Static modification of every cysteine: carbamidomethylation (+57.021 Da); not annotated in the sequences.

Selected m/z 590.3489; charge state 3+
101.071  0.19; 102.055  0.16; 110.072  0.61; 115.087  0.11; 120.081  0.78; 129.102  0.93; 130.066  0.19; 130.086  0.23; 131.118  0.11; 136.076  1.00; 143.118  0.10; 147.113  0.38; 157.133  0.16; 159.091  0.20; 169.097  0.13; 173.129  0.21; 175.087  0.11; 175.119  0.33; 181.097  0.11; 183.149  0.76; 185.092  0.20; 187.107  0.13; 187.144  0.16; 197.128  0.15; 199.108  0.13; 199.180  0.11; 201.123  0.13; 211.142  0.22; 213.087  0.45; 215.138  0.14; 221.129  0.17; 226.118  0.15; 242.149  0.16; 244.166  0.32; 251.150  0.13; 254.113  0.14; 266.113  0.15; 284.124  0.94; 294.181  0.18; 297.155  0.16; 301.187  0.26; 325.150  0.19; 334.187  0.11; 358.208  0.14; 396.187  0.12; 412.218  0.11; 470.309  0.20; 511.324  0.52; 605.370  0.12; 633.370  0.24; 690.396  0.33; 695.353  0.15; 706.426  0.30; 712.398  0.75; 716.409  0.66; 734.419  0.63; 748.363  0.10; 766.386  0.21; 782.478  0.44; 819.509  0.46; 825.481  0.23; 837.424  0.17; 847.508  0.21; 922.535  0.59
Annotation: 147.113 is y1, 244.166 is y2, 301.187 is y3, 511.324 is y5, 712.398 is y7, 825.481 is y8, 922.535 is y9, 470.309 is b4, 633.370 is b5, 734.419 is b6, 847.508 is b7, 129.102 is y1-18, 130.086 is y1-17, 120.081 is b2-17(2+), 716.409 is b6-18, 706.426 is a6, 819.509 is a7, 412.218 is int(PISN), 136.076 is Y immonium
Likeliest peptide: RVLTYTIPISNPLGPK
Probability correct: 99%
Matched intensity: 48%
Bonds covered: 10 of 15
Protein match: Protein Aster-A (GRAMD1A, Q96CP6)
Measured neutral mass: 1768.025 Da
Order not fixed by the main ion series: R1-T4, S10-N11, P12-L13

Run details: In terms of species, the sample is from Homo sapiens. Recorded for this sample: material: fibroblast cells; treatment: interleukin 1-beta; extract: nuclear protein fraction; method: data-dependent LC-MS/MS, Q Exactive, label-free. The enzyme used for digestion was trypsin. Fragmentation was done with HCD.